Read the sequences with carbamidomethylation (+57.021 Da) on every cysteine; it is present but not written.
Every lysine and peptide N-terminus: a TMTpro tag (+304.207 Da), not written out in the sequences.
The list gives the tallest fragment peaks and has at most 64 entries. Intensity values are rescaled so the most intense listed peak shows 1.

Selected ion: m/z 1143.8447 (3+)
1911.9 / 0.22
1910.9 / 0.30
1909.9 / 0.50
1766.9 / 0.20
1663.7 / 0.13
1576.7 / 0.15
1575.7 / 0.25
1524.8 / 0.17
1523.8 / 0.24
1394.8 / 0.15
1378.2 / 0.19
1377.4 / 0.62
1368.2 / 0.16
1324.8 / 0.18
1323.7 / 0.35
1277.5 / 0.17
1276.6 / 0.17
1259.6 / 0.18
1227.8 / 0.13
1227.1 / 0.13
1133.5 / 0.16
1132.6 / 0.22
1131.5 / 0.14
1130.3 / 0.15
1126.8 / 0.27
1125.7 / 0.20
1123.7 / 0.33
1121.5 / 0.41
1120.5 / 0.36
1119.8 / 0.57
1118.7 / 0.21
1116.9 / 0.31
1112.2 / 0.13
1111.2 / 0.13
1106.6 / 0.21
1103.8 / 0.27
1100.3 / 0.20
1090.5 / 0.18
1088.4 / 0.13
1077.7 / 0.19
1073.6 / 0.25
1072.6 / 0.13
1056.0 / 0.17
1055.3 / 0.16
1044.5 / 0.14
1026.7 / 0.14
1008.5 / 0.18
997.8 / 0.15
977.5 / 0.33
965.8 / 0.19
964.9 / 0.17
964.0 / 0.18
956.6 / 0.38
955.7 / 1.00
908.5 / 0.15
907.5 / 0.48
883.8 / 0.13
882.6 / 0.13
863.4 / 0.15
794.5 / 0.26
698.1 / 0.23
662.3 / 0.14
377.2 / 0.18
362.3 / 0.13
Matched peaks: 698.1 -> b11^2+ | 794.5 -> b5 | 863.4 -> y6 | 883.8 -> b14^2+ | 907.5 -> b6 | 908.5 -> b6 iso1 | 977.5 -> y7 | 1008.5 -> b7 | 1077.7 -> b17^2+ | 1090.5 -> y8 | 1227.1 -> b20^2+ | 1259.6 -> y10-NH3 | 1276.6 -> y10 | 1277.5 -> y10 iso1 | 1323.7 -> b10 | 1324.8 -> b10 iso1 | 1368.2 -> b22-H2O^2+ | 1377.4 -> b22^2+ | 1394.8 -> b11 | 1523.8 -> b12 | 1524.8 -> b12 iso1 | 1663.7 -> y13 | 1766.9 -> b14
Matches:
* FAAAEITEGEAEGWEEEGELNWEDNNW (probable)
Modifications: only the fixed ones | Calculated monoisotopic mass: 3428.4918 Da | Intensity explained: 34% | Organism: Homo sapiens | Observed mass: 3428.512 Da

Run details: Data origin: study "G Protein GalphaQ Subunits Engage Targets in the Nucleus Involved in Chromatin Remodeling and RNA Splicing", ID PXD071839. Sample origin: Homo sapiens. For digestion, trypsin was used. Mass spectrometer: Orbitrap Fusion. Fragmentation method: CID. Fragment m/z values are accurate only to about 0.5.